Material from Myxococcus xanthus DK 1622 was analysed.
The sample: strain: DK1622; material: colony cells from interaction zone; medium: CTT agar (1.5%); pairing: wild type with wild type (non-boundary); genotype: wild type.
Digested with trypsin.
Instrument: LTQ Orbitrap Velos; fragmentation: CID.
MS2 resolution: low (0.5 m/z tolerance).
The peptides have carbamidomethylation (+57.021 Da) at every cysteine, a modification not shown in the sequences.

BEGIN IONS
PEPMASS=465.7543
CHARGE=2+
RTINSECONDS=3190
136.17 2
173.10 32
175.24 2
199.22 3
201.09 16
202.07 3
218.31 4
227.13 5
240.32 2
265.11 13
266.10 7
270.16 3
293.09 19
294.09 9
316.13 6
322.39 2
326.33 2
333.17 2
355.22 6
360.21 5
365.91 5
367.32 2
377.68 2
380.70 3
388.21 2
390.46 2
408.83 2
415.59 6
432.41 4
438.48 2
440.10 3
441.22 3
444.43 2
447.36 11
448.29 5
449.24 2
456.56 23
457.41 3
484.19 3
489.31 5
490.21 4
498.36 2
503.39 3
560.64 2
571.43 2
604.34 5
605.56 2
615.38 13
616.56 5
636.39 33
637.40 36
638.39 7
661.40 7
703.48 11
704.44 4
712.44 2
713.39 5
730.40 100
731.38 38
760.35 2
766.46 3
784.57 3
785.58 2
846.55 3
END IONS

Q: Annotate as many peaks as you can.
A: 218.31 = y2, 355.22 = y3, 615.38 = y5, 730.40 = y6, 201.09 = b2, 316.13 = b3, 766.46 = b7-H2O, 173.10 = a2, 456.56 = p-H2O++, 616.56 = y5 M+1, 731.38 = y6 M+1

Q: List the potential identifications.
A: TVDFLHAK
Estimated confidence: secure, 99%